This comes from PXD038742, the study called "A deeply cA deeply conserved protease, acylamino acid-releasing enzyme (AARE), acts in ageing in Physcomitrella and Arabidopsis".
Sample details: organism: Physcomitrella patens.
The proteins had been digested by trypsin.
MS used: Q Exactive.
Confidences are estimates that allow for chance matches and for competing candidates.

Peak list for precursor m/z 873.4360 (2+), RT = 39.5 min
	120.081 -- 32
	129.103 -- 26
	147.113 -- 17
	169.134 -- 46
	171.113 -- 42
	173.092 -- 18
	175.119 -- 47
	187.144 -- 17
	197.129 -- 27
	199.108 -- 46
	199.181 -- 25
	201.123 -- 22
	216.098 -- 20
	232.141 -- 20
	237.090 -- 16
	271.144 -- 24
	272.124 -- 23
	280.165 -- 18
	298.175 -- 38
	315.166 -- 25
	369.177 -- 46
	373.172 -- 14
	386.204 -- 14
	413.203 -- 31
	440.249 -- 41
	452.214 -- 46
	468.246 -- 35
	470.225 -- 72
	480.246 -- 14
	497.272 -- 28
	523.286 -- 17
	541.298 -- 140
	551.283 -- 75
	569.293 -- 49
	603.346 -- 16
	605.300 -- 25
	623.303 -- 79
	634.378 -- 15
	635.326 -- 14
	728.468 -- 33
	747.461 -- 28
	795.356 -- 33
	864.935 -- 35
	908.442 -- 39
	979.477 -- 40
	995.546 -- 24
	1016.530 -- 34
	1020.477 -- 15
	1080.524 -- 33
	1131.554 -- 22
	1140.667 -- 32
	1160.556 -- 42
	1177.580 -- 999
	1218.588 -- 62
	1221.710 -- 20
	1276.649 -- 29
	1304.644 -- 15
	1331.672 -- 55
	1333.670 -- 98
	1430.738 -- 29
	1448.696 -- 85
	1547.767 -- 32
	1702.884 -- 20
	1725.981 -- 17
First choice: TPVDGVPTALC[Carbamidomethyl]QFQGR (high)
Elemental formula: C75H120N22O24S
Calculated monoisotopic mass: 1744.8567 Da
Precursor mass error: +0.5 ppm
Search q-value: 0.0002
Precursor neutral mass: 1744.857 Da
Residues whose order the peaks leave open: T1-P2, Q12-Q14
Peak assignments:
imm(F) 120.081
internal PV-CO 169.134
a2 171.113
internal TA 173.092
y1 175.119
internal PV 197.129
b2 199.108
y2 232.141
internal VDG 272.124
b3-H2O 280.165
b3 298.175
internal PVDG 369.177
b4 413.203
b5-H2O 452.214
internal PVDGV 468.246
b5 470.225
a6 541.298
b6-H2O 551.283
b6 569.293
y5 635.326
y6 795.356
y7 908.442
y8 979.477
y9 1080.524
y10-NH3 1160.556
y10 1177.580
y11 1276.649
y12 1333.670
y13 1448.696
y14 1547.767